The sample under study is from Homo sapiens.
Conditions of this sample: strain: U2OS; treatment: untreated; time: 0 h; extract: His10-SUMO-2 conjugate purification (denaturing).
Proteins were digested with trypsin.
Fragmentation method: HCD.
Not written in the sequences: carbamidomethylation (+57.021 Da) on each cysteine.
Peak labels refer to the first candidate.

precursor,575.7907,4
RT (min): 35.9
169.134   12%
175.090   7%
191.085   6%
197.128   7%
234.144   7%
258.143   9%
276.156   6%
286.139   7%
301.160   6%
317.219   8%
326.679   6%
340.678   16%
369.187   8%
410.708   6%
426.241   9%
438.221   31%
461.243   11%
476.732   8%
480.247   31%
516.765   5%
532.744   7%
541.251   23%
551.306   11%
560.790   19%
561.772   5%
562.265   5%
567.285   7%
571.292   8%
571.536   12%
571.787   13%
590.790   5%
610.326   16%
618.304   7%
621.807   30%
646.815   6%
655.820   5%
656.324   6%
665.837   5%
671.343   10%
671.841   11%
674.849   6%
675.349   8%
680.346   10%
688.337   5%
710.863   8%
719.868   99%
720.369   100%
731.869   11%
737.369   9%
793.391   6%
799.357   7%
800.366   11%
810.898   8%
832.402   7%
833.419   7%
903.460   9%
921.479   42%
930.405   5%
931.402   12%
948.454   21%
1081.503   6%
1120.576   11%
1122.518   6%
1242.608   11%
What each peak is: 234.144 [y2], 921.479 [y8], 461.243 [y8++], 1120.576 [y10], 560.790 [y10++], 610.326 [y11++], 674.849 [y12++], 731.869 [y13++], 810.898 [y15++], 301.160 [b2], 438.221 [b3], 551.306 [b4], 276.156 [b4++], 680.346 [b5], 340.678 [b5++], 737.369 [b6], 369.187 [b6++], 476.732 [b8++], 1081.503 [b9], 541.251 [b9++], 590.790 [b10++], 720.369 [y6-NH3], 903.460 [y8-H2O], 516.765 [y9-NH3++], 665.837 [y12-H2O++], 410.708 [b7-H2O++], 532.744 [b9-NH3++], 571.292 [parent-H2O++++], 571.536 [parent-NH3++++], 688.337 [int(PSREFA)], 571.787 [parent-NH3++++ iso1], 675.349 [y12++ iso1]
Sequence: (carb)-TRHLEGTNEVAQPSREFASK
How sure: 99%
Mods: carbamylation on the N-terminus | Molecular formula: C96H154N32O34 | Explained intensity: 53% | From protein: E3 ubiquitin-protein ligase Topors (TOPORS, Q9NS56) | Protein positions: 800-819 | Protein's organism: Homo sapiens | Precursor neutral mass: 2299.134 Da